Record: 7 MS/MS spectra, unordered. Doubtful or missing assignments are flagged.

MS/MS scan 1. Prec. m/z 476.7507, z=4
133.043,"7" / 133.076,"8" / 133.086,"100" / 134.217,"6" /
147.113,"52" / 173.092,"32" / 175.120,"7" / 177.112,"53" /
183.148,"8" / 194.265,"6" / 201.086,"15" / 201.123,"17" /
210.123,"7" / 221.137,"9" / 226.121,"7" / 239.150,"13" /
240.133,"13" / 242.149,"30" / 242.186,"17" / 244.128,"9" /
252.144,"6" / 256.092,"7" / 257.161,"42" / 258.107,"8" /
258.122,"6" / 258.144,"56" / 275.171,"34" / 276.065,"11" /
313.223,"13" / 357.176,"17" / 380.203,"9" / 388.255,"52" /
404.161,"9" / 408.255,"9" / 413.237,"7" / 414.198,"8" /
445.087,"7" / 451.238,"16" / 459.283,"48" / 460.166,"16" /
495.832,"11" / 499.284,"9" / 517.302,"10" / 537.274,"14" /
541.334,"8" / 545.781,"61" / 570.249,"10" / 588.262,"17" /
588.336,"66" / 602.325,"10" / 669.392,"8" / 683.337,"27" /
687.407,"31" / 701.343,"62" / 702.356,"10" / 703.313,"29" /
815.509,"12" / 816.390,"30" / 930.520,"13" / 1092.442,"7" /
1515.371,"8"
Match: LKAEGSDLC(+57.02)DKVAEIQK (confident, 99%)
Formula: C80H138N22O29S | Order not shown by the fragments: L1-K2, E4-G5, S6-D7
Fragment ions:
y_1	147.113
y_2	275.171
y_3	388.255
y_4	517.302
y_5	588.336
y_6	687.407
y_7	815.509
y_7++	408.255
y_8	930.520
y_9++	545.781
y_10++	602.325
b_2	242.186
b_3	313.223
b_5	499.284
b_7	701.343
y_2-H2O	257.161
y_2-NH3	258.144
y_6-H2O	669.392
y_9-NH3++	537.274
b_7-H2O	683.337
internal AE-CO	173.092
internal AE	201.086
internal IQ	242.149
internal DK	244.128
internal AEG	258.107
internal C(+57.02)D	276.065
internal C(+57.02)DK	404.161
internal VAEI	413.237
imm(C(cam))	133.043
b_7 isotope	702.356

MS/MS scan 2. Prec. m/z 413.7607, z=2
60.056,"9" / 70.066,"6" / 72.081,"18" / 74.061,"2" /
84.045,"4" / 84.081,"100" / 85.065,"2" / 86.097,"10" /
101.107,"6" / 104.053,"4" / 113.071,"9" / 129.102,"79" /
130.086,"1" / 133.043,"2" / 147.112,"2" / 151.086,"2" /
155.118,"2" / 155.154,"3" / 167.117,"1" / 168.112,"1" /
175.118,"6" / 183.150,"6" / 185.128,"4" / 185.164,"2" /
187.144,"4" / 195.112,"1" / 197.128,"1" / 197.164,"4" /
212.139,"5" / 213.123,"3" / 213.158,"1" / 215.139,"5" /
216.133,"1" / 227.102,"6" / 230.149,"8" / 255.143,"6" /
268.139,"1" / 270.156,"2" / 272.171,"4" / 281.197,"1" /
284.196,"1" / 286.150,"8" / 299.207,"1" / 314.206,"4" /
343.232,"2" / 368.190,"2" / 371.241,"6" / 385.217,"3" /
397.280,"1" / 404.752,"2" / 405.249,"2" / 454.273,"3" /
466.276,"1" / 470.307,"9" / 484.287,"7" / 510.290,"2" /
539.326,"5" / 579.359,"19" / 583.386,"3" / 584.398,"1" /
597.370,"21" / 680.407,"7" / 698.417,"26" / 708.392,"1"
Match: KN(+0.98)LVVPR (confident, 99%)
Formula: C37H67N11O10 | Order not shown by the fragments: none
Fragment ions:
y_1	175.118
y_2	272.171
y_3	371.241
y_4	470.307
y_5	583.386
y_6	698.417
y_2-NH3	255.143
b_2-NH3	227.102
a_1	101.107
a_2	216.133
p-H2O++	404.752
p-NH3++	405.249
imm(P)	70.066
imm(V)	72.081
imm(K-NH3)	84.081
imm(L/I)	86.097
y_5 isotope	584.398

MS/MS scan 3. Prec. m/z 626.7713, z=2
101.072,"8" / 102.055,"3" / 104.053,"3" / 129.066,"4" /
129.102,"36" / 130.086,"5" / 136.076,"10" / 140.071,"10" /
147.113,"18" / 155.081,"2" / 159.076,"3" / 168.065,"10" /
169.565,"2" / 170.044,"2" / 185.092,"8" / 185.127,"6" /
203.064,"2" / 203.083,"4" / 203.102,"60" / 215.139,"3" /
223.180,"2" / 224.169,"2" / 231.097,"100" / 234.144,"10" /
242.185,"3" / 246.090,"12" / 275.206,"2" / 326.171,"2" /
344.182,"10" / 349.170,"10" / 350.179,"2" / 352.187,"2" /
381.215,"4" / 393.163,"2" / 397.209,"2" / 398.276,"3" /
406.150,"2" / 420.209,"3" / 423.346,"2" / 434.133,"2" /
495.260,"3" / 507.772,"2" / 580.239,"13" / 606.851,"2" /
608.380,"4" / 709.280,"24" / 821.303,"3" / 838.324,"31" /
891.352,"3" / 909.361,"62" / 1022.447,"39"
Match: TEIAEEC(+57.02)ASDK (confident, 99%)
Formula: C49H81N13O23S | Order not shown by the fragments: T1-E2, S9-D10
Fragment ions:
y_1	147.113
y_3	349.170
y_4	420.209
y_5	580.239
y_6	709.280
y_7	838.324
y_8	909.361
y_9	1022.447
b_2	231.097
b_3	344.182
y_1-H2O	129.102
y_1-NH3	130.086
y_7-NH3	821.303
y_8-H2O	891.352
b_3-H2O	326.171
b_4-H2O	397.209
a_2	203.102
internal AS	159.076
internal IA	185.127
internal SD	203.064
internal C(+57.02)ASD	434.133
imm(E)	102.055
y_3 isotope	350.179

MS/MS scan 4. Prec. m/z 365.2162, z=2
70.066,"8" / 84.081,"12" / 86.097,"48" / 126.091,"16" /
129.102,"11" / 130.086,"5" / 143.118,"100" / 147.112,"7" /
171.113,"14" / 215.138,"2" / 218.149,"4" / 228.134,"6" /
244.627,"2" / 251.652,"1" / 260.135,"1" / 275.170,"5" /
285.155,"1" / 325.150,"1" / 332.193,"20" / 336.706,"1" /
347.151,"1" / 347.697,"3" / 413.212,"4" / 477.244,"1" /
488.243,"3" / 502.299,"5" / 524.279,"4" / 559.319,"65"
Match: K(+42.01)GK(+42.01)GGAK (possible, 50%); else (+42.01)-KGK(+42.01)GGAK (possible, 45%)
Too few site-determining ions to place the modification firmly.
Fragment ions for the first candidate:
y_1	147.112
y_2	218.149
y_3	275.170
y_4	332.193
y_5	502.299
y_5++	251.652
y_6	559.319
b_2	228.134
y_1-H2O	129.102
y_1-NH3	130.086
a_1	143.118
internal GK(+42.01)G	285.155
imm(K-NH3)	84.081
imm(K(ac)-NH3)	126.091

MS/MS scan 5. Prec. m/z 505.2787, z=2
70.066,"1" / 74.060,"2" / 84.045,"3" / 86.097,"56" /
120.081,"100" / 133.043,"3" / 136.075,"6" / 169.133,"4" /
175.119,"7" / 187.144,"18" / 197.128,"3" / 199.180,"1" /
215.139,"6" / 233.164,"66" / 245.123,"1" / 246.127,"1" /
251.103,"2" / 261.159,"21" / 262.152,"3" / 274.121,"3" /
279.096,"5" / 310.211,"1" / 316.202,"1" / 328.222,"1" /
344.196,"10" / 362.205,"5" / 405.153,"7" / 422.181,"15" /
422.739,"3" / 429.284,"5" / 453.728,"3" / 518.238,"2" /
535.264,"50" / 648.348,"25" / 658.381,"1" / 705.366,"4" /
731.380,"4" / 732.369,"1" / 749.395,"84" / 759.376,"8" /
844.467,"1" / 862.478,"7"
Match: FLTILC(+57.02)SR (confident, 99%)
Formula: C45H76N12O12S | Order not shown by the fragments: none
Fragment ions:
y_1	175.119
y_2	262.152
y_3	422.181
y_4	535.264
y_5	648.348
y_6	749.395
y_7	862.478
b_2	261.159
b_3	362.205
y_2-NH3	245.123
y_3-NH3	405.153
y_4-NH3	518.238
y_6-H2O	731.380
y_6-NH3	732.369
y_7-H2O	844.467
y_7-H2O++	422.739
b_3-H2O	344.196
a_2	233.164
internal LT-CO	187.144
internal LT-H2O	197.128
internal LT	215.139
internal LC(+57.02)-CO	246.127
internal LC(+57.02)	274.121
internal LTI-H2O	310.211
internal LTI	328.222
imm(T)	74.060
imm(L/I)	86.097
imm(F)	120.081
imm(C(cam))	133.043

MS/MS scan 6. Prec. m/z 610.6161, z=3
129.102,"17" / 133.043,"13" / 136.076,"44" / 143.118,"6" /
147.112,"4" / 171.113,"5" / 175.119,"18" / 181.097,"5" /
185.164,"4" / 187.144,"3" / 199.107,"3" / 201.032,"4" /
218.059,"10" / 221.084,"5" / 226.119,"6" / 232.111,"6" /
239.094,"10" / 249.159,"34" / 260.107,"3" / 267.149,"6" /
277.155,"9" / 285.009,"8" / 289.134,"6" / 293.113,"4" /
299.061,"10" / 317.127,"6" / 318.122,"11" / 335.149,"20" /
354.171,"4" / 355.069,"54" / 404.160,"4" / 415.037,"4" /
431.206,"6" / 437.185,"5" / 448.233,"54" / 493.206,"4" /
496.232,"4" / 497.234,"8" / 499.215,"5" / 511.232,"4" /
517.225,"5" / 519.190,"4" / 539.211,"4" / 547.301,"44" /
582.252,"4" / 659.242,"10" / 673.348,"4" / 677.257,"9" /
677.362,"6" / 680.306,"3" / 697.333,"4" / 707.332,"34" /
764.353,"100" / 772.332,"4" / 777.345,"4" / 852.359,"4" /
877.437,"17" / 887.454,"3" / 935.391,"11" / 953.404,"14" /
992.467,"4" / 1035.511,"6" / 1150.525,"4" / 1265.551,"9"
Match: LYC(+57.02)KDDGTLGC(+57.02)VIC(+57.02)R (confident, 99%)
Formula: C75H124N22O25S3 | Order not shown by the fragments: L1-Y2
Fragment ions:
y_1	175.119
y_2	335.149
y_3	448.233
y_4	547.301
y_5	707.332
y_5++	354.171
y_6	764.353
y_7	877.437
y_9	1035.511
y_10	1150.525
y_11	1265.551
y_12++	697.333
y_13++	777.345
b_2	277.155
b_3	437.185
b_5	680.306
b_7	852.359
b_8	953.404
y_2-NH3	318.122
y_3-NH3	431.206
b_8-H2O	935.391
a_2	249.159
internal LG-CO	143.118
internal LG	171.113
internal GC(+57.02)	218.059
internal C(+57.02)V-CO	232.111
internal C(+57.02)V	260.107
internal C(+57.02)K	289.134
internal GC(+57.02)V	317.127
internal C(+57.02)KD	404.160
internal C(+57.02)KDD	519.190
imm(C(cam))	133.043
imm(Y)	136.076

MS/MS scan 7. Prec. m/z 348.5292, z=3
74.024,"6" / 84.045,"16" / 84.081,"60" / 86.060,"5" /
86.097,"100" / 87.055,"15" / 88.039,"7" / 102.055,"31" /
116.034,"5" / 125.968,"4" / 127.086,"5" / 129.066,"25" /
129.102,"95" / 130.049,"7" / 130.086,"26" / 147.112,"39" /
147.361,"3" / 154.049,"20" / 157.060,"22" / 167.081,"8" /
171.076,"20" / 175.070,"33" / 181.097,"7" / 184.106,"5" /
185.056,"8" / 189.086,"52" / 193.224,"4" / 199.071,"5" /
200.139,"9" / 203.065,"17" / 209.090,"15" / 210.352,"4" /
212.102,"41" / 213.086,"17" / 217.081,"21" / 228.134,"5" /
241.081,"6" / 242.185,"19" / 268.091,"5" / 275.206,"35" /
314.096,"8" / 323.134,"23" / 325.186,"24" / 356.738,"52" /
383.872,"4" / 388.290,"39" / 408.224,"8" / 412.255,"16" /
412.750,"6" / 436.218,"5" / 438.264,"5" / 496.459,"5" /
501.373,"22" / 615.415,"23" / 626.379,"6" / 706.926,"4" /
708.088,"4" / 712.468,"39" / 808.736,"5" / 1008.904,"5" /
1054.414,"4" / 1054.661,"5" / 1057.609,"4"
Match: N(+0.98)SEPNILKK (confident, 99%)
Formula: C45H78N12O16 | Order not shown by the fragments: N1-S2
Fragment ions:
y_1	147.112
y_2	275.206
y_3	388.290
y_4	501.373
y_5	615.415
y_6	712.468
y_6++	356.738
b_2	203.065
y_1-H2O	129.102
y_1-NH3	130.086
y_7-H2O++	412.255
b_2-H2O	185.056
b_3-H2O	314.096
a_1	88.039
a_2	175.070
internal PN-CO	184.106
internal SE-CO	189.086
internal SE-H2O	199.071
internal NI-CO	200.139
internal PN	212.102
internal SE	217.081
internal NI	228.134
internal LK	242.185
internal PNI	325.186
internal PNIL	438.264
imm(E-H2O)	84.045
imm(K-NH3)	84.081
imm(L/I)	86.097
imm(N)	87.055
imm(E)	102.055
y_7-H2O++ isotope	412.750

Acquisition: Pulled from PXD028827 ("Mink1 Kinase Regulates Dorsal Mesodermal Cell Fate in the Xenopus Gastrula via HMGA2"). Species sampled: Xenopus tropicalis. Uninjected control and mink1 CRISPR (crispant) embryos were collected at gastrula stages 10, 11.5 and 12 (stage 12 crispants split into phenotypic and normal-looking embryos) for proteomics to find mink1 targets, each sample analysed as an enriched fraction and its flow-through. Note that the instrument was LTQ Orbitrap Elite.